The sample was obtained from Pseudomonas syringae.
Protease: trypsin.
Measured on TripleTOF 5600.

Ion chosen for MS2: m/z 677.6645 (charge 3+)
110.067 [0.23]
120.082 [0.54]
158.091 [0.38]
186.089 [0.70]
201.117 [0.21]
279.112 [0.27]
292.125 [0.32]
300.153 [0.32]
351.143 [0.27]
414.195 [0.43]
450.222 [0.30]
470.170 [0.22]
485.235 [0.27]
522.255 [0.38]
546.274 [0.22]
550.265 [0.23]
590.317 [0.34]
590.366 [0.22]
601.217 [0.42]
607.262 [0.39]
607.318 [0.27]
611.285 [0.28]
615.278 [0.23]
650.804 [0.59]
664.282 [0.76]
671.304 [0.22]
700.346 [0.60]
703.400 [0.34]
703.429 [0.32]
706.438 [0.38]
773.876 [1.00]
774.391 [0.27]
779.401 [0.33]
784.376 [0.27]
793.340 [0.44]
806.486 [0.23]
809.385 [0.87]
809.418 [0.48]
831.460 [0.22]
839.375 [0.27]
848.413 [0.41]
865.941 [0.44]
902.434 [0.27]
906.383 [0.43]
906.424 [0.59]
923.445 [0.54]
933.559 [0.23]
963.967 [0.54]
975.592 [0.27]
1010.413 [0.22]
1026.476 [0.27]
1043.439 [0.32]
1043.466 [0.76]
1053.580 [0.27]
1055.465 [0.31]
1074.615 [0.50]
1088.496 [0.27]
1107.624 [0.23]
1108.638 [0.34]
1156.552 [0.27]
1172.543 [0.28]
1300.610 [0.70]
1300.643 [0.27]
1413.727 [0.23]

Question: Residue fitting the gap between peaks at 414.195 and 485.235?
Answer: For a gap of 71.040, the match is alanine (A), with residue mass 71.037.

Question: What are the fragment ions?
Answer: 607.262: y4 | 664.282: y5 | 793.340: y6 | 906.424: y7 | 1043.466: y8 | 1156.552: y9 | 1300.610: y11 | 650.804: y11^2 | 700.346: y12^2 | 773.876: y13^2 | 809.385: y14^2 | 865.941: y15^2 | 923.445: y16^2 | 186.089: b2 | 414.195: b4 | 485.235: b5 | 615.278: b6-NH3 | 158.091: a2 | 300.153: int. ADL | 120.082: immonium F

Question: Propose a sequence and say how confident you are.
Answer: NADLAFVSGLHLEGWMDR 99%

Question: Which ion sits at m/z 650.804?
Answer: The ion y11^2 gives the peak at m/z 650.804; it corresponds to the last 11 residues (SGLHLEGWMDR), charge 2+.